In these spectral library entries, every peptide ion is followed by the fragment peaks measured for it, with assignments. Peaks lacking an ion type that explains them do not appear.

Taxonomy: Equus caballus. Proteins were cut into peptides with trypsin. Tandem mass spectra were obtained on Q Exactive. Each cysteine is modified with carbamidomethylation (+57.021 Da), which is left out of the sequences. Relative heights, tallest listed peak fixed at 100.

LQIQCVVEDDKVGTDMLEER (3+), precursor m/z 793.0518
133.043 / 8 Imm-C(cam)
175.119 / 20 y1
214.155 / 12 a2
225.124 / 29 b2-NH3
242.150 / 100 b2
258.145 / 7 int. VGT
304.161 / 16 y2
359.176 / 8 int. CVV
402.181 / 11 int. IQC
433.204 / 5 y3
677.330 / 25 y5
893.401 / 7 y7
950.426 / 48 y8
1049.494 / 21 y9
1177.589 / 11 y10
1292.620 / 8 y11
1407.644 / 7 y12
1536.680 / 7 y13
1635.760 / 8 y14
Assignment confidence: 0.99